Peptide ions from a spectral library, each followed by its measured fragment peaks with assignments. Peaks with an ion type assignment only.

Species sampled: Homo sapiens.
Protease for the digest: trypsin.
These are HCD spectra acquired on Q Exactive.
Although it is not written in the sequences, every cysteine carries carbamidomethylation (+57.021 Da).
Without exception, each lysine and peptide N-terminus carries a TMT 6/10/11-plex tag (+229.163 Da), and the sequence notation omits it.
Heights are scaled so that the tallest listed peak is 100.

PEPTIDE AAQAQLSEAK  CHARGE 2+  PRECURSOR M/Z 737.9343
-----
200.10 -> 5 AQ internal
230.17 -> 100 whole tag
273.21 -> 19 a1
301.21 -> 43 b1
344.25 -> 17 a2
372.24 -> 42 b2
376.28 -> 49 y1
447.31 -> 36 y2
472.31 -> 17 a3
500.30 -> 45 b3
543.34 -> 5 a4
571.34 -> 31 b4
576.36 -> 9 y3
663.39 -> 42 y4
671.40 -> 7 a5
699.40 -> 42 b5
728.93 -> 6 p-H2O^2+
729.42 -> 8 p-NH3^2+
776.47 -> 23 y5
812.48 -> 24 b6
871.52 -> 6 a7
899.51 -> 16 b7
975.57 -> 24 y7
1010.55 -> 6 b8-H2O
1028.56 -> 11 b8
1174.66 -> 9 y9
-----
Confidence in the match: secure

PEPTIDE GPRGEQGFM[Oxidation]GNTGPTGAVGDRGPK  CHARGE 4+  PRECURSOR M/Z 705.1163
-----
120.08 -> 23 immonium F
230.17 -> 100 whole tag
343.73 -> 68 y4^2+
363.71 -> 18 b5^2+
376.28 -> 42 y1
456.25 -> 21 b7^2+
473.33 -> 23 y2
529.78 -> 27 b8^2+
530.35 -> 41 y3
543.32 -> 33 y9^2+
642.37 -> 46 y11^2+
670.88 -> 84 y12^2+
721.40 -> 46 y13^2+
767.86 -> 20 b13^2+
806.94 -> 32 y15^2+
894.46 -> 24 b7-NH3
-----
Confidence in the match: secure

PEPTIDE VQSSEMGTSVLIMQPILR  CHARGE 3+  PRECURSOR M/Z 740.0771
-----
158.09 -> 3 y1-NH3
175.12 -> 23 y1
183.15 -> 11 PI-CO internal
187.11 -> 4 SV internal
189.07 -> 4 MG internal
199.18 -> 7 LI-CO internal
211.14 -> 12 PI internal
227.18 -> 7 LI internal
230.17 -> 15 whole tag
260.11 -> 10 MQ internal
271.18 -> 10 y2-NH3
288.20 -> 7 y2
301.24 -> 4 a1
324.23 -> 5 PIL internal
329.24 -> 14 b1
457.30 -> 13 b2
481.31 -> 23 y4-NH3
498.34 -> 44 y4
544.33 -> 12 b3
609.37 -> 7 y5-NH3
613.35 -> 10 b4-H2O
626.40 -> 21 y5
631.36 -> 17 b4
732.41 -> 15 a5
742.39 -> 7 b5-H2O
757.44 -> 58 y6
760.40 -> 100 b5
863.45 -> 5 a6
870.52 -> 55 y7
891.45 -> 29 b6
948.47 -> 22 b7
983.61 -> 43 y8
1031.50 -> 7 b8-H2O
1049.52 -> 8 b8
1082.68 -> 6 y9
1083.68 -> 6 y9 iso1
1118.53 -> 38 b9-H2O
1136.55 -> 11 b9
1169.71 -> 9 y10
1217.60 -> 5 b10-H2O
1235.62 -> 5 b10
-----
Confidence in the match: secure